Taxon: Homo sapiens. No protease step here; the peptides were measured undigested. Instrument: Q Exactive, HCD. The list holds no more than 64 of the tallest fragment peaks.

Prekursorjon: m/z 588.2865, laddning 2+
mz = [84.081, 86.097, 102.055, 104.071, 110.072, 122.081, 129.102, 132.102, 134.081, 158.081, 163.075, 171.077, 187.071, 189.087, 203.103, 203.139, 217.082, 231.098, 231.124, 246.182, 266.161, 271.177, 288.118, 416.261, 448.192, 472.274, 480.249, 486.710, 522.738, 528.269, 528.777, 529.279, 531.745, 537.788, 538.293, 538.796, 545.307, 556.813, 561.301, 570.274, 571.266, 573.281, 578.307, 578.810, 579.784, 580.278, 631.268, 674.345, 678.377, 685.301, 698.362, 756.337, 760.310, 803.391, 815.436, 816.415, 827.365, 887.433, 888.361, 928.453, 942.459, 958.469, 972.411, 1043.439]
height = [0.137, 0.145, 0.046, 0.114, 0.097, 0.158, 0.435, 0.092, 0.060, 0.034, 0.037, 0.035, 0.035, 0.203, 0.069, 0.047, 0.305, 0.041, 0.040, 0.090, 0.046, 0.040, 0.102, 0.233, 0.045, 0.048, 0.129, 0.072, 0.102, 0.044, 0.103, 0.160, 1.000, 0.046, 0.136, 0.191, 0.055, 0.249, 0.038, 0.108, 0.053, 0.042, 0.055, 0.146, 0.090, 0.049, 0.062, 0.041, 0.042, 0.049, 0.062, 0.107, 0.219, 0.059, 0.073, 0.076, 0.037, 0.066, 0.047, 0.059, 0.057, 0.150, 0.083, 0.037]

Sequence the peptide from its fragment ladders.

The uncharged mass of the precursor at m/z 588.2865 (2+) is 1174.558 Da.

y ions read from the C-terminal end; the starting point is water plus a proton (19.018):
y1 132.102: +113.084 = L/I
y3 416.261: +284.159 = a gap that could be Q + R
y4 545.307: +129.046 = E
y5 674.345: +129.038 = E
y6 803.391: +129.046 = E
MH+ minus the last y ion: 372.17 = a mass that would fit W + W

Stepping through the b ions from the N-terminus, beginning from a proton (1.007):
b2 217.082: +216.075 = a gap that could be C + L/I, or D + T, or E + S
b? 631.268: +414.186 = residues left unassigned
b? 760.310: +129.042 = E
b? 888.361: +128.051 = Q
How far from the last b ion to MH+ minus water? 269.19 = a gap that could be L/I + R

Given the precursor mass, the b ion at 217.082 and the y ion at 803.391 break bonds that are 156.10 apart: R
Given the precursor mass, the b ion at 888.361 and the y ion at 132.102 break bonds that are 156.11 apart: R

That gives {216.075}REEEQRL; these steps do not settle the rest. Read L as L or I.

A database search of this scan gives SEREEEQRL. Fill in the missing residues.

SE accounts for the 216.075 gap (calc. 216.075).
The peptide's calculated mass is 1174.558 Da.

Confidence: 99%
Annotation:
ion	m/z
y1	132.102
y3	416.261
y4	545.307
y5	674.345
y6	803.391
y7(2+)	480.249
b2	217.082
b5	631.268
b6	760.310
b7	888.361
b8(2+)	522.738
y2-17	271.177
y7-17	942.459
a2	189.087
Imm-L/I	86.097
Imm-E	102.055